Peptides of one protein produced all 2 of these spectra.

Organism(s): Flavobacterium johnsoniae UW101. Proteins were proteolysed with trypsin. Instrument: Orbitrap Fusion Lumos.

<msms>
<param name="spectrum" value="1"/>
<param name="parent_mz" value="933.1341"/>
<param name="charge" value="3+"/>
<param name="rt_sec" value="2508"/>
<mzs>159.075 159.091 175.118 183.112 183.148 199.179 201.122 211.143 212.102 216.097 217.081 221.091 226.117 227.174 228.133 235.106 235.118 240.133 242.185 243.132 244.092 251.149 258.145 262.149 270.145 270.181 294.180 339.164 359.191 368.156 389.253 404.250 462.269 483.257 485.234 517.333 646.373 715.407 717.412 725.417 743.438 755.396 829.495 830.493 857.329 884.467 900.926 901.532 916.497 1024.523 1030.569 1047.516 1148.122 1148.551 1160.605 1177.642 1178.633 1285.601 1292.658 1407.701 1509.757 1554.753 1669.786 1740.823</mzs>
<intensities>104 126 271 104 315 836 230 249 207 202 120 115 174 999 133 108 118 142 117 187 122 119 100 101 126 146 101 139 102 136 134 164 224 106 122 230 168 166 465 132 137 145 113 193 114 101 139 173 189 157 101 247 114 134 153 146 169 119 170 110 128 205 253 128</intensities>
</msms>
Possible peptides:
- ILISSAGTVNTADFDDFEAIAELKEK - very strong
Annotation: 404.250 (y3), 517.333 (y4), 646.373 (y5), 717.412 (y6), 830.493 (y7), 901.532 (y8), 1030.569 (y9), 1177.642 (y10), 1292.658 (y11), 1407.701 (y12), 1554.753 (y13), 1669.786 (y14), 1740.823 (y15), 227.174 (b2), 258.145 (y2-18), 1160.605 (y10-17), 725.417 (b8-18), 199.179 (a2), 159.075 (internal-SA), 183.112 (internal-IS-18), 201.122 (internal-IS), 216.097 (internal-NT), 242.185 (internal-LK), 243.132 (internal-EL), 359.191 (internal-ISSA)

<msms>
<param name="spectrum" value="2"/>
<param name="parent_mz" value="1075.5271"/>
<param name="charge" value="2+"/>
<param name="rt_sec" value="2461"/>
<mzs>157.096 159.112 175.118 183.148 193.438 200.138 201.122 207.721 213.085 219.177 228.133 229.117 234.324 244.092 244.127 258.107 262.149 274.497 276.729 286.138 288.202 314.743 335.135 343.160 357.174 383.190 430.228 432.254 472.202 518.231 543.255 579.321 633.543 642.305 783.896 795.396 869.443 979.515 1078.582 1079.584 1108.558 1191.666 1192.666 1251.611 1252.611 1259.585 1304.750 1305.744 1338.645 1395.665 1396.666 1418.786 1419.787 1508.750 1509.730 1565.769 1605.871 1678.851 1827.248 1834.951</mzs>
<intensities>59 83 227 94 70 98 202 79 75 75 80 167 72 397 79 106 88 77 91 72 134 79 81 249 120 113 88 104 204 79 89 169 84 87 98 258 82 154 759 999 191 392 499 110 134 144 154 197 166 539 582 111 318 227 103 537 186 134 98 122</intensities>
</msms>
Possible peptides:
- DLNELGLGSE(me)EALSEFKER - strong
Annotation: 175.118 (y1), 432.254 (y3), 579.321 (y4), 795.396 (y6), 979.515 (y8), 1108.558 (y9), 1251.611 (y10), 1338.645 (y11), 1395.665 (y12), 1508.750 (y13), 1565.769 (y14), 1678.851 (y15), 229.117 (b2), 343.160 (b3), 472.202 (b4), 642.305 (b6), 201.122 (a2), 228.133 (internal-GLG), 357.174 (internal-LNE), 1252.611 (y10 iso1), 1396.666 (y12 iso1)

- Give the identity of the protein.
  Pyridoxal-dependent decarboxylase (Fjoh_1514, A5FJS8).

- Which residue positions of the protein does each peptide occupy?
  DLNELGLGSEEALSEFKER (46-64), ILISSAGTVNTADFDDFEAIAELKEK (230-255).

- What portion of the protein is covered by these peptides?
  They account for 45 of the protein's 467 residues (10%).